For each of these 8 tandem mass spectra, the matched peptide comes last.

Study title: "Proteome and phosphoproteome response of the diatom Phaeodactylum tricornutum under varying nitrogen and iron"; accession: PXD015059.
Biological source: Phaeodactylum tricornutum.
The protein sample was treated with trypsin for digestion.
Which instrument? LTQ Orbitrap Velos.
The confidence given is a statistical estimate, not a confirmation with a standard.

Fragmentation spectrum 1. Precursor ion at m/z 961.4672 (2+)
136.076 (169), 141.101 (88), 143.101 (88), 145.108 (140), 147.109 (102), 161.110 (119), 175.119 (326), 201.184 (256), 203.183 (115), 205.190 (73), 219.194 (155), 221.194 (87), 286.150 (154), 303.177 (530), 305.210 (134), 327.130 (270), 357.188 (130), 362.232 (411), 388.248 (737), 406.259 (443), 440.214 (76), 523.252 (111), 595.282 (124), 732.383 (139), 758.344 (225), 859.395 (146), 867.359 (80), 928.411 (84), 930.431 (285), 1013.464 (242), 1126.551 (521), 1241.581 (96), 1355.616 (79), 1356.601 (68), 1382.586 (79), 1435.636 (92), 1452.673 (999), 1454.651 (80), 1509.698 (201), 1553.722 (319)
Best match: [iTRAQ8plex]-TPNDLM[Oxidation]ATYYEQR, 99%
Fragment annotation: 136.076 (imm. Y) | 175.119 (y1) | 286.150 (y2-NH3) | 303.177 (y2) | 305.210 (cleaved tag) | 327.130 (int PND) | 406.259 (b1) | 440.214 (int PNDL) | 595.282 (y4) | 732.383 (b4) | 758.344 (y5) | 859.395 (y6) | 930.431 (y7) | 1013.464 (y8-CH4SO) | 1126.551 (y9-CH4SO) | 1241.581 (y10-CH4SO) | 1355.616 (y11-CH4SO) | 1452.673 (y12-CH4SO)

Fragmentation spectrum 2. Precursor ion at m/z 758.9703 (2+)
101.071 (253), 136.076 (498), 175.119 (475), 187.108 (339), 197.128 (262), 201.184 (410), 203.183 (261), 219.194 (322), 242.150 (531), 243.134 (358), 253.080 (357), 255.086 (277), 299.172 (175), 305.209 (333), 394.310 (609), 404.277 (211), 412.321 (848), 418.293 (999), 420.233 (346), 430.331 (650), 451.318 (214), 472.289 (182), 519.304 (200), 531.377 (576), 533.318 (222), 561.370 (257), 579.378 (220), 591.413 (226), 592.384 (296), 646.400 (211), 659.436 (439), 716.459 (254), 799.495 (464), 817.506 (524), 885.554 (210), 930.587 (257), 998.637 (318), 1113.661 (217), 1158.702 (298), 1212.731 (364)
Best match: [iTRAQ8plex]-LLQGTIIDVQL, 99%
Fragment annotation: 101.071 (imm. Q) | 242.150 (y2-H2O) | 243.134 (y2-NH3) | 299.172 (int LQG) | 305.209 (cleaved tag) | 418.293 (b1) | 531.377 (b2) | 659.436 (b3) | 716.459 (b4) | 799.495 (b5-H2O) | 817.506 (b5) | 930.587 (b6) | 1158.702 (b8)

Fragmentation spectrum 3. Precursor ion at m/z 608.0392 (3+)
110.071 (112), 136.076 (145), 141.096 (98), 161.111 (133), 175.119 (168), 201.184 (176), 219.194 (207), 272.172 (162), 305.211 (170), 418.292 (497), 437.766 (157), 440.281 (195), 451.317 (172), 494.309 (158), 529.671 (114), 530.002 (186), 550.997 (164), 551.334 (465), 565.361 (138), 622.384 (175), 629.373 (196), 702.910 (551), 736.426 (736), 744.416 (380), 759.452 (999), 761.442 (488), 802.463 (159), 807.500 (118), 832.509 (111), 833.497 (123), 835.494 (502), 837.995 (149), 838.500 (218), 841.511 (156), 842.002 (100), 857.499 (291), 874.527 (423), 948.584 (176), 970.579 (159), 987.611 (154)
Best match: [iTRAQ8plex]-LFGNVLLGYLRPR, 99%
Fragment annotation: 136.076 (imm. Y) | 175.119 (y1) | 272.172 (y2) | 305.211 (cleaved tag) | 418.292 (b1) | 437.766 (y7(2+)) | 494.309 (y8(2+)) | 565.361 (b2) | 622.384 (b3) | 629.373 (y11(2+)) | 702.910 (y12(2+)) | 736.426 (b4) | 744.416 (y6-NH3) | 761.442 (y6) | 807.500 (a5) | 835.494 (b5) | 857.499 (y7-NH3) | 874.527 (y7) | 948.584 (b6) | 970.579 (y8-NH3) | 987.611 (y8)

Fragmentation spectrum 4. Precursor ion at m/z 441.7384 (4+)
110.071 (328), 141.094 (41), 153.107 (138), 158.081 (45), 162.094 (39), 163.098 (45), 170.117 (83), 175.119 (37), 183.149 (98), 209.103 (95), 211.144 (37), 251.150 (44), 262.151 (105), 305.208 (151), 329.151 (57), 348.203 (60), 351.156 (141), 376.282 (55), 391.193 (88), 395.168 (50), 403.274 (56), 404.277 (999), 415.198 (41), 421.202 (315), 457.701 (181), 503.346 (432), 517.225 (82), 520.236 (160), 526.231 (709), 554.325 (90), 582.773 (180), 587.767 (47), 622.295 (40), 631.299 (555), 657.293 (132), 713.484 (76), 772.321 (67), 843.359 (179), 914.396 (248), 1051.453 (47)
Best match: [iTRAQ8plex]-VVPLHAADHEESR, 99%
Fragment annotation: 110.071 (imm. H) | 175.119 (y1) | 183.149 (int PL-CO) | 209.103 (int HA) | 211.144 (int PL) | 251.150 (int LH) | 262.151 (y2) | 329.151 (y5(2+)) | 348.203 (int PLH) | 351.156 (y9(3+)) | 376.282 (a1) | 391.193 (y3) | 395.168 (int HAAD) | 404.277 (b1) | 421.202 (y11(3+)) | 457.701 (y8(2+)) | 503.346 (b2) | 517.225 (y9-H2O(2+)) | 520.236 (y4) | 526.231 (y9(2+)) | 554.325 (b8(2+)) | 582.773 (y10(2+)) | 622.295 (y11-H2O(2+)) | 631.299 (y11(2+)) | 657.293 (y5) | 713.484 (b4) | 772.321 (y6) | 843.359 (y7) | 914.396 (y8) | 1051.453 (y9)

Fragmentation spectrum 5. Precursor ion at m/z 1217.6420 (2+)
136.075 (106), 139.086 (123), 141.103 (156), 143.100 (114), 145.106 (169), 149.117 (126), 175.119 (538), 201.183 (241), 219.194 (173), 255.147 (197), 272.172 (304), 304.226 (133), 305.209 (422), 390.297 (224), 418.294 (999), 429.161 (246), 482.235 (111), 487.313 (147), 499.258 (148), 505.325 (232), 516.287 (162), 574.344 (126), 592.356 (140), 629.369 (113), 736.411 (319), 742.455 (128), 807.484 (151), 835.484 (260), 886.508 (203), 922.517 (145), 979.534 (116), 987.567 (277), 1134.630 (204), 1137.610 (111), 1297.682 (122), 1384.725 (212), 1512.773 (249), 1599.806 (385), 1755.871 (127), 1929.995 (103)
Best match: [iTRAQ8plex]-ISSSGVSGASYFTGSIINQVR, 99%
Fragment annotation: 136.075 (imm. Y) | 175.119 (y1) | 305.209 (cleaved tag) | 390.297 (a1) | 418.294 (b1) | 487.313 (b2-H2O) | 499.258 (y4-NH3) | 505.325 (b2) | 516.287 (y4) | 574.344 (b3-H2O) | 592.356 (b3) | 629.369 (y5) | 736.411 (b5) | 742.455 (y6) | 807.484 (a6) | 835.484 (b6) | 886.508 (y8) | 922.517 (b7) | 979.534 (b8) | 987.567 (y9) | 1134.630 (y10) | 1137.610 (b10) | 1297.682 (y11) | 1384.725 (y12) | 1512.773 (y14) | 1599.806 (y15) | 1755.871 (y17) | 1929.995 (y19)

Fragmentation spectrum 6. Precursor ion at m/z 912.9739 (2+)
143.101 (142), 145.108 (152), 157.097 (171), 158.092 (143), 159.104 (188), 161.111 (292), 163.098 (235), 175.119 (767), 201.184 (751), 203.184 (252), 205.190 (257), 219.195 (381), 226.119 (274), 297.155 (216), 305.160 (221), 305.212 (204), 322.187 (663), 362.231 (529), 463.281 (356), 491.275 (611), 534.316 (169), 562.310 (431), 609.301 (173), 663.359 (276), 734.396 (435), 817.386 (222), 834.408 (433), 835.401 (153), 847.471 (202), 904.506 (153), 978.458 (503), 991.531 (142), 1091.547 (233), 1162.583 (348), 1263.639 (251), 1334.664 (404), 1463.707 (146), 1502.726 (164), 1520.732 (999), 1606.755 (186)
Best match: [iTRAQ8plex]-GEATALGSPQASEFR, 99%
Fragment annotation: 158.092 (y1-NH3) | 175.119 (y1) | 226.119 (int PQ) | 297.155 (int PQA) | 305.160 (y2-NH3) | 305.212 (cleaved tag) | 322.187 (y2) | 362.231 (b1) | 463.281 (a2) | 491.275 (b2) | 534.316 (a3) | 562.310 (b3) | 609.301 (y5) | 663.359 (b4) | 734.396 (b5) | 817.386 (y7-NH3) | 834.408 (y7) | 847.471 (b6) | 904.506 (b7) | 978.458 (y9) | 991.531 (b8) | 1091.547 (y10) | 1162.583 (y11) | 1263.639 (y12) | 1334.664 (y13) | 1463.707 (y14)

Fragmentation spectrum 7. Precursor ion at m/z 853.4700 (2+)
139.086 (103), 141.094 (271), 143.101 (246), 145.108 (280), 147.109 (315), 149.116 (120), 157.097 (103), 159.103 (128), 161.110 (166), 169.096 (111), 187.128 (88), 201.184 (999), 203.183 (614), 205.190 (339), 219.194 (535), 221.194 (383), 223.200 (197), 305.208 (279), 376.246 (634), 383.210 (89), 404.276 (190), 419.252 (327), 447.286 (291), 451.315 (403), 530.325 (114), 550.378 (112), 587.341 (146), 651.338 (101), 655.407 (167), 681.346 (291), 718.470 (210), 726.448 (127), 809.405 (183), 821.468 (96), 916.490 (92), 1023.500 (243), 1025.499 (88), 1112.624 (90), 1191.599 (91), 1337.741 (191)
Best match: [iTRAQ8plex]-AAM[Oxidation]GLSEAGFK[iTRAQ8plex], 99%
Fragment annotation: 376.246 (b1) | 447.286 (b2) | 451.315 (y1) | 530.325 (b3-CH4SO) | 587.341 (b4-CH4SO) | 651.338 (b4) | 655.407 (y3) | 726.448 (y4) | 821.468 (parent-CH4SO(2+)) | 1112.624 (y8)

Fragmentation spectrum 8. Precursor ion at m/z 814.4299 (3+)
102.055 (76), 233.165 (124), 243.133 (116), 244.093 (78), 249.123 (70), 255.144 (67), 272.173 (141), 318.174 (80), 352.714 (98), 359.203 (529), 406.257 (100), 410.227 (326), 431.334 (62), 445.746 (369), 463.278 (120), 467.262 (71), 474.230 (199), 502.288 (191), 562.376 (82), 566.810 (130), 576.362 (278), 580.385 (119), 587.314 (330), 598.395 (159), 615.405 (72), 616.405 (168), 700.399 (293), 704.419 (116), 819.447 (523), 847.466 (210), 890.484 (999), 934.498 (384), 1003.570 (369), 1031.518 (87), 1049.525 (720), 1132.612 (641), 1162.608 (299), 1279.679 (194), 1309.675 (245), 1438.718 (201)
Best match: [iTRAQ8plex]-TGLQDAIEFIDSFILDSPR, 99%
Fragment annotation: 102.055 (imm. E) | 243.133 (int IE) | 244.093 (int QD) | 255.144 (y2-NH3) | 272.173 (y2) | 359.203 (y3) | 406.257 (b1) | 463.278 (b2) | 474.230 (y4) | 576.362 (b3) | 587.314 (y5) | 700.399 (y6) | 704.419 (b4) | 819.447 (b5) | 847.466 (y7) | 890.484 (b6) | 934.498 (y8) | 1003.570 (b7) | 1031.518 (y9-H2O) | 1049.525 (y9) | 1132.612 (b8) | 1162.608 (y10) | 1279.679 (b9) | 1309.675 (y11) | 1438.718 (y12)